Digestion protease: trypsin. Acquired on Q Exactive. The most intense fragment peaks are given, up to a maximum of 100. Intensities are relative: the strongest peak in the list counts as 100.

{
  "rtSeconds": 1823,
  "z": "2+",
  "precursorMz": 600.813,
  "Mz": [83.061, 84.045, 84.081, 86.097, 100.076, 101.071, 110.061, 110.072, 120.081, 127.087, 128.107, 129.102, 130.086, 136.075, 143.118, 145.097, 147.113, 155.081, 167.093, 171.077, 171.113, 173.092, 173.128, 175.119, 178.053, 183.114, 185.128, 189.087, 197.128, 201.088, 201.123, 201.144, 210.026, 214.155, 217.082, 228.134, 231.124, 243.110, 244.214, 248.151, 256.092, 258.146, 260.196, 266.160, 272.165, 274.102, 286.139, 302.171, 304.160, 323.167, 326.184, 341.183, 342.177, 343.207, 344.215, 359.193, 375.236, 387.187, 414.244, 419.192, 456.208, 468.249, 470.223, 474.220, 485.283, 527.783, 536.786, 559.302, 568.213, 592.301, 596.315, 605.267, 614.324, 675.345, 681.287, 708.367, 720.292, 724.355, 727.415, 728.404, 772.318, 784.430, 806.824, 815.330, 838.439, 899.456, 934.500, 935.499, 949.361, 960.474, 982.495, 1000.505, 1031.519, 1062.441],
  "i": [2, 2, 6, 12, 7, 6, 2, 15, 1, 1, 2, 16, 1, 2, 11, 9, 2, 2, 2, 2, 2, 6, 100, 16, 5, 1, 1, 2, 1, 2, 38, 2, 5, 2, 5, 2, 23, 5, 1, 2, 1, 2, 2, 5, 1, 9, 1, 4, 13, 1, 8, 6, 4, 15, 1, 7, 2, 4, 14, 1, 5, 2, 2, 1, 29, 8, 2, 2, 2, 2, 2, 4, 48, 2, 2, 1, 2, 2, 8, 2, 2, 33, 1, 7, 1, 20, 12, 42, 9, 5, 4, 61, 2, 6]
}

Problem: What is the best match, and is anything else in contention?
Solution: TVTDGIEAAPAR (0.99)

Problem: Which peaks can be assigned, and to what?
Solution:
175.12  y1
343.21  y3
414.24  y4
485.28  y5
614.32  y6
727.42  y7
784.43  y8
899.46  y9
1000.51  y10
201.12  b2
302.17  b3
474.22  b5
326.18  y3-17
596.32  y6-18
982.50  y10-18
183.11  b2-18
456.21  b5-18
173.13  a2
592.30  precursor-17(2+)
143.12  int(GI-28)
171.11  int(GI)
173.09  int(EA-28)
189.09  int(TD-28)
201.09  int(EA)
217.08  int(TD)
256.09  int(TDG-18)
274.10  int(TDG)
286.14  int(DGI)
387.19  int(TDGI)
84.05  Imm-E-18
86.10  Imm-L/I

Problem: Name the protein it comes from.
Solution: Dihydroxy-acid dehydratase (ilvD, A0A9R0P4I8), residues 11 to 22.

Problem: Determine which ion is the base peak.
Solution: The peak at m/z 173.128 belongs to a2, i.e. the first 2 residues (TV), charge 1+, minus CO.

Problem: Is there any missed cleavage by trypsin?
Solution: No missed cleavages.

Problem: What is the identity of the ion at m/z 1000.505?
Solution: The peak at m/z 1000.505 is y10: the last 10 residues (TDGIEAAPAR), charge 1+.